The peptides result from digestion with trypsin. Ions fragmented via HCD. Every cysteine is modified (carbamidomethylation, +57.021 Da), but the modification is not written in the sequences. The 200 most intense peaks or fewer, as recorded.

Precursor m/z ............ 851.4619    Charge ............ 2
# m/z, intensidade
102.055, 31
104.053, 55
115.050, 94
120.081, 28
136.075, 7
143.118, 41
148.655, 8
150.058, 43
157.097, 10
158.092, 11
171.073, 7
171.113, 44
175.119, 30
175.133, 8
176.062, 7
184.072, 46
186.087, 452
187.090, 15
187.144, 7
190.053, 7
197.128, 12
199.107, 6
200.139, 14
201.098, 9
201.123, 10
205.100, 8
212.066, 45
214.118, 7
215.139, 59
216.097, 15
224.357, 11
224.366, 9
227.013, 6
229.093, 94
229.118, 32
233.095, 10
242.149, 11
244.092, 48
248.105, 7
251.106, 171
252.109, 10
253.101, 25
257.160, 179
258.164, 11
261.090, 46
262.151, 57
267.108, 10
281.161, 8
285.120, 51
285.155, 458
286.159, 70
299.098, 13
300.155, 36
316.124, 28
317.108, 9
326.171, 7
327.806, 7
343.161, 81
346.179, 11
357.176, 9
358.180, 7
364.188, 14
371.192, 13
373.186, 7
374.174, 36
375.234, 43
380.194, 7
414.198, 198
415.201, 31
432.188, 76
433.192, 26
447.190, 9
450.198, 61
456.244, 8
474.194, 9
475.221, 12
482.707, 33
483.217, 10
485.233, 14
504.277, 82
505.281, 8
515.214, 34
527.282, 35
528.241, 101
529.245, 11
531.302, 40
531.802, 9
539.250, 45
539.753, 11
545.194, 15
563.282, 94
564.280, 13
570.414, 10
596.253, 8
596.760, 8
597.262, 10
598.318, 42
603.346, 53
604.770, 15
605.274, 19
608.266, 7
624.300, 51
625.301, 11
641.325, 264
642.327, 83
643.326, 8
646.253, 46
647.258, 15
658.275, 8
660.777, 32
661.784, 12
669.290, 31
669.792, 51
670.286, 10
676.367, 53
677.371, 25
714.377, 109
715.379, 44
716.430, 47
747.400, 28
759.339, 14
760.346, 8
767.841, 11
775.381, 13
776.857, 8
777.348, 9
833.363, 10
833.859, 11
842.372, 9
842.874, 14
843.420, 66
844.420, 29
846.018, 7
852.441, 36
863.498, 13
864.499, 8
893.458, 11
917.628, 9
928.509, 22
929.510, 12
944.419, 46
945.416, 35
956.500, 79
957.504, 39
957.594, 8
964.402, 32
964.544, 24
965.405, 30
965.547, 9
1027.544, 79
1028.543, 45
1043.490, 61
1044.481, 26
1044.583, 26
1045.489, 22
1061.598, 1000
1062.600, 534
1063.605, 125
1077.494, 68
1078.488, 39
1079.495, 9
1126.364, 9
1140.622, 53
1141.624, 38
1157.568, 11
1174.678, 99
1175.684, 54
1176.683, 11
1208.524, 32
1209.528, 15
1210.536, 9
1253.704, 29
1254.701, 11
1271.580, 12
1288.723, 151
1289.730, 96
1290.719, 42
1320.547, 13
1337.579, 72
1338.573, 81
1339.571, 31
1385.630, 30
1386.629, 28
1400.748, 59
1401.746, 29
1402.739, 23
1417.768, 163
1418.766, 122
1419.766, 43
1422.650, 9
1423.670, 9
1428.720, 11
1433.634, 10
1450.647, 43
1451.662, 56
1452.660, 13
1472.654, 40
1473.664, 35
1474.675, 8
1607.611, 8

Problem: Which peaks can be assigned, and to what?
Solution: y1 +R 175.119; y2 +S 262.151; y3 +L 375.234; y4 +E 504.277; y5 +V 603.346; y6 +L 716.430; y7 +F 863.498; y8 +T 964.544; y9 +P 1061.598; y9(2+) 531.302; y10 +L 1174.678; y11 +N 1288.723; y12 +E 1417.768; b1 +[Carbamyl]-A 115.050; b2 +A 186.087; b3 +V 285.155; b4 +E 414.198; b5 +N 528.241; b6 +L 641.325; y12-NH3 1400.748; b6-NH3 624.300; a2 158.092; a3 257.160; int. AV-CO 143.118; int. AV 171.113; int. PT 199.107; int. LS 201.123; int. EN-CO 216.097; int. VE 229.118; int. EN 244.092; int. AVE 300.155; int. VEN 343.161; int. PTF 346.179; int. ENL 357.176; int. VENL 456.244; imm. E 102.055; imm. F 120.081; b2 13C 187.090; a3 13C 258.164; b3 13C 286.159; b4 13C 415.201; y4 13C 505.281; b5 13C 529.245; y9(2+) 13C 531.802; b6-NH3 13C 625.301; b6 13C 642.327; b6 13C2 643.326; y7 13C 864.499; y8 13C 965.547; y9 13C 1062.600; y9 13C2 1063.605; y10 13C 1175.684; y10 13C2 1176.683; y11 13C 1289.730; y12-NH3 13C 1401.746; y12-NH3 13C2 1402.739; y12 13C 1418.766; y12 13C2 1419.766

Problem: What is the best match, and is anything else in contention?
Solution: [Carbamyl]-AAVENLPTFLVELSR (99%)

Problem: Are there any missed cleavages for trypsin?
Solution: Count: 0.

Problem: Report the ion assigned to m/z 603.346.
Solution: The signal at m/z 603.346 corresponds to y5, namely the last 5 residues (VELSR), charge 1+.

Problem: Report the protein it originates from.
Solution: Importin subunit beta-1 (KPNB1, Q14974), residues 28 to 42.

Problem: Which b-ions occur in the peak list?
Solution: b1, b2, b3, b4, b5 and b6.